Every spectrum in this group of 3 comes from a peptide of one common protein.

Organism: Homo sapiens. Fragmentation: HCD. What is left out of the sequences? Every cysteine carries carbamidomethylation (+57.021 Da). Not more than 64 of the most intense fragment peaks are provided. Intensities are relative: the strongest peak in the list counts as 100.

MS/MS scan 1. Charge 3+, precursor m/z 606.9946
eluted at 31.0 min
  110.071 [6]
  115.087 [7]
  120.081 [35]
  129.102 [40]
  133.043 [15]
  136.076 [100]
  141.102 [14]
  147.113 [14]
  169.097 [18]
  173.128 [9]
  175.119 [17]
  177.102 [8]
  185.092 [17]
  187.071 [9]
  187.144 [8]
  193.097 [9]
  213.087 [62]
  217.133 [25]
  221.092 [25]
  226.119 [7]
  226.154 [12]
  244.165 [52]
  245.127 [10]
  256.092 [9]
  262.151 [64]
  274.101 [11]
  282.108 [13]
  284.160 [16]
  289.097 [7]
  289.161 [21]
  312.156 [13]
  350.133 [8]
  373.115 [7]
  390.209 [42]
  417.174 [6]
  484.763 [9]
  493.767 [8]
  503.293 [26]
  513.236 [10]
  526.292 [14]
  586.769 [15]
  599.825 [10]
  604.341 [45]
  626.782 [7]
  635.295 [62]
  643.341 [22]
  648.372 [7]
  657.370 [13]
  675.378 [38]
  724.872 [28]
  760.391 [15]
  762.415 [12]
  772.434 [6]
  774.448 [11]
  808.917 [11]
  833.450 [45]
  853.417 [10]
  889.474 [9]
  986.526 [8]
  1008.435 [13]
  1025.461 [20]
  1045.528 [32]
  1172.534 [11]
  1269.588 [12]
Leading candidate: KGSVYIGGAPDVATLTGGR
Assignment confidence: 0.99
Fragment matches:
136.076 imm. Y
169.097 b2-NH3
175.119 y1
226.119 GAP internal
289.161 y3
312.156 PDV internal
390.209 y4
484.763 y10-H2O(2+)
493.767 y10(2+)
503.293 y5
604.341 y6
648.372 b6
657.370 y7-H2O
675.378 y7
762.415 b8
774.448 y8
808.917 y17-NH3(2+)
833.450 b9
889.474 y9
986.526 y10
1045.528 b11
Probable second peptide in the scan: YGESLPFGDNSFKDSR, charge 3, m/z 606.95; its peaks: b2 221.092, y2 262.151, b3 350.133, y7 853.417, y9 1025.461, y10 1172.534, y11 1269.588

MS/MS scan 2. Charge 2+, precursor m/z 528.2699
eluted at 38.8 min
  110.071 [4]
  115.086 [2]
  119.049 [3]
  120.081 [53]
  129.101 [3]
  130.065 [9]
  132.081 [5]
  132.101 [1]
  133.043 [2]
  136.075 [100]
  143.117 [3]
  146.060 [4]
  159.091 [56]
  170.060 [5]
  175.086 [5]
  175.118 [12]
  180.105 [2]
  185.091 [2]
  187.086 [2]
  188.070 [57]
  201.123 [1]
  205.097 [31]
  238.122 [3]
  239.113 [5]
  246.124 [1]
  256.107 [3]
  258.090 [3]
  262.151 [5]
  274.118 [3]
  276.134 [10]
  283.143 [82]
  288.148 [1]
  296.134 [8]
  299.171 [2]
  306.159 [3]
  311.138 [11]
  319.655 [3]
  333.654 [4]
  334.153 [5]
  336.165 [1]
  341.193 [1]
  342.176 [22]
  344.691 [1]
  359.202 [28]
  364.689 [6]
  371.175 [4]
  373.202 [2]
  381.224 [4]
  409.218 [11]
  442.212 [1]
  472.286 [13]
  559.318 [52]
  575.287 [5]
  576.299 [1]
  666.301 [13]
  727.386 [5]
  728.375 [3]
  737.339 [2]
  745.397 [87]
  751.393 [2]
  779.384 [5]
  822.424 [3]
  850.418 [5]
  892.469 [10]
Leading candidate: YFWSLPSR
Assignment confidence: 0.99
Fragment matches:
120.081 imm. F
136.075 imm. Y
159.091 imm. W
175.118 y1
185.091 PS internal
201.123 SL internal
246.124 WS-CO internal
256.107 WS-H2O internal
262.151 y2
274.118 WS internal
283.143 a2
306.159 FW-CO internal
311.138 b2
334.153 FW internal
341.193 y3-H2O
342.176 y3-NH3
359.202 y3
364.689 y6-NH3(2+)
373.202 y6(2+)
472.286 y4
559.318 y5
727.386 y6-H2O
728.375 y6-NH3
745.397 y6
892.469 y7

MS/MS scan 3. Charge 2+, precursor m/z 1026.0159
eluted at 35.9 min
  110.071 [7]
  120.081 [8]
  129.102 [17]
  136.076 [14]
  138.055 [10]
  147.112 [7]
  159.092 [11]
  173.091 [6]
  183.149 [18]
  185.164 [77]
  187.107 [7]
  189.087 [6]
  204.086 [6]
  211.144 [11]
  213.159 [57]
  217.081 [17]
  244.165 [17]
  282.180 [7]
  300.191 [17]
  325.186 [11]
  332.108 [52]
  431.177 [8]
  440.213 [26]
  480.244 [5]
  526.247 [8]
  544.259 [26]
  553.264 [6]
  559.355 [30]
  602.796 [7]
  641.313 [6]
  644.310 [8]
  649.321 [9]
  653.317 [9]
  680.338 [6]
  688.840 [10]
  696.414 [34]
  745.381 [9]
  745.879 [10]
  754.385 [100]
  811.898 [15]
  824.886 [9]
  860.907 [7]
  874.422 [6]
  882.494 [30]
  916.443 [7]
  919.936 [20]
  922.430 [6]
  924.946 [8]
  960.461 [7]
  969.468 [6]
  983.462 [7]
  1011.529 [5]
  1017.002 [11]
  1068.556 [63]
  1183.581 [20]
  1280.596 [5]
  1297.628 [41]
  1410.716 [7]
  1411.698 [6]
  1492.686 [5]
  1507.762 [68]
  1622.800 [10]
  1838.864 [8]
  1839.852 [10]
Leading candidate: LVSEDPINDGEWHRVTAL
Assignment confidence: 0.99
Fragment matches:
110.071 imm. H
159.092 imm. W
173.091 TA internal
183.149 PI-CO internal
185.164 a2
187.107 VS internal
189.087 SE-CO internal
211.144 PI internal
213.159 b2
217.081 SE internal
282.180 b3-H2O
300.191 b3
325.186 PIN internal
332.108 SED internal
431.177 VSED internal
440.213 DPIN internal
480.244 WHR internal
526.247 b5-H2O
544.259 b5
559.355 y5
641.313 b6
649.321 y11(2+)
696.414 y6
745.381 y13-H2O(2+)
745.879 y13-H2O(2+) iso1
811.898 y14(2+)
824.886 b14(2+)
874.422 b15(2+)
882.494 y7
919.936 y16(2+)
924.946 b16(2+)
960.461 b17(2+)
969.468 y17(2+)
983.462 b9
1011.529 y8
1017.002 parent-H2O(2+)
1068.556 y9
1183.581 y10
1280.596 y11-NH3
1297.628 y11
1410.716 y12
1507.762 y13
1622.800 y14
1838.864 y16
1839.852 y16 iso1

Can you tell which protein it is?
Basement membrane-specific heparan sulfate proteoglycan core protein (HSPG2, P98160).